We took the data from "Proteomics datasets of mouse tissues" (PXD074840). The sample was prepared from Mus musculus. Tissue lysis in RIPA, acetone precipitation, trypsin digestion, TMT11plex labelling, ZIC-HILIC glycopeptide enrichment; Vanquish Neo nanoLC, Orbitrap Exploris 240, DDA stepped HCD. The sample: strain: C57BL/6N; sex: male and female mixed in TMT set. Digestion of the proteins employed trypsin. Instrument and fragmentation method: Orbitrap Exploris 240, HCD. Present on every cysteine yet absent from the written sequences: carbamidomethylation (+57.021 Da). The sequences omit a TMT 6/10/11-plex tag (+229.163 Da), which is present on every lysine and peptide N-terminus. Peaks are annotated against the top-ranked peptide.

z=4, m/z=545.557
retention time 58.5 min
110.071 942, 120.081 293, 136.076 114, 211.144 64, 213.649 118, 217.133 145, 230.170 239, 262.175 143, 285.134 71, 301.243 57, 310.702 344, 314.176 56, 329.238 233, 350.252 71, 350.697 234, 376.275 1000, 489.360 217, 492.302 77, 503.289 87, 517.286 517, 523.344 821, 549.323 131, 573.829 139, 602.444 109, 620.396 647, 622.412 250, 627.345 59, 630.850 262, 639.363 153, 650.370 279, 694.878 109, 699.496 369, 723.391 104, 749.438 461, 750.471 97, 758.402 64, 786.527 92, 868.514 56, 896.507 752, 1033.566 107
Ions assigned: 376.275 [y1 +K], 523.344 [y2 +F], 262.175 [y2(2+)], 620.396 [y3 +P], 310.702 [y3(2+)], 329.238 [b1 +V], 492.302 [b2 +Y], 549.323 [b3 +G], 650.370 [b4 +T], 749.438 [b5 +V], 896.507 [b6 +F], 1033.566 [b7 +H], 517.286 [b7(2+)], 573.829 [b8(2+) +I], 630.850 [b9(2+) +N], 694.878 [b10(2+) +Q], 723.391 [b11(2+) +G], 301.243 [a1], 868.514 [a6], 285.134 [int. FH], 110.071 [imm. H], 120.081 [imm. F], 136.076 [imm. Y], 230.170 [whole tag]
Putative peptide: VYGTVFHINQGNPFK - firm
Mods: only the fixed ones
Formula: C97[13C]8H157N23[15N]2O25
Matched intensity: 78%
Backbone bonds with an ion: 14 of 14
Order not fixed by the main ion series: none
Likely interfering peptide: VPPVQVSPLIK [z=3] - 489.360 [y2], 602.444 [y3], 622.412 [b4], 699.496 [y4], 750.471 [b5], 786.527 [y5]